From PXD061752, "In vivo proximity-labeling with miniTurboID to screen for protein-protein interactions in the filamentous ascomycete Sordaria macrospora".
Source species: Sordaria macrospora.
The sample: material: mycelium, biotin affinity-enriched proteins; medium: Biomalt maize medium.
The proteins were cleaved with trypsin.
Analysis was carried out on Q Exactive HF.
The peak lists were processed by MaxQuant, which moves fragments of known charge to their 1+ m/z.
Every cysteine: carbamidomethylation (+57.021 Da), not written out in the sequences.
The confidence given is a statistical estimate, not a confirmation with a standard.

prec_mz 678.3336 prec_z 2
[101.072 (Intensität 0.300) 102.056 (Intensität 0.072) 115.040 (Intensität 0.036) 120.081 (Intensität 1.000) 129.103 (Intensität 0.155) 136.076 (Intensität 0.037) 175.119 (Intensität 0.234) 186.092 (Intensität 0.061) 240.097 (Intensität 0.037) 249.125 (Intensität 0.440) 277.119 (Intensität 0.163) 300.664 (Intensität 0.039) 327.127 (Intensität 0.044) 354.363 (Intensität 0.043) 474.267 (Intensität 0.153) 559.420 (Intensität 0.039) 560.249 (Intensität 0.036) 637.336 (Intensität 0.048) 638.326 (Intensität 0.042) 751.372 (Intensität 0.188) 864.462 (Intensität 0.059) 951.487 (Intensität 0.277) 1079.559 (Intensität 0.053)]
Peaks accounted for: 175.119 [y1 +R] | 474.267 [y4 +GLE] | 637.336 [y5 +Y] | 751.372 [y6 +N] | 864.462 [y7 +L] | 951.487 [y8 +S] | 1079.559 [y9 +Q] | 277.119 [b2 +FE] | 249.125 [a2] | 101.072 [imm Q] | 102.056 [imm E] | 120.081 [imm F] | 136.076 [imm Y]
Best candidate: FEQSLNYGLER
Confidence: confident
Modified residues: none; Formula: C60H90N16O20; Calculated mass: 1354.6517 Da; Bonds covered: 7 of 10; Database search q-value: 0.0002; Protein match: Coatomer subunit beta' (SMACR_03013, A0A8S8ZFS9); Protein positions: 262-272; Taxon: Sordaria macrospora; Residues whose order the peaks leave open: F1-E2, G8-E10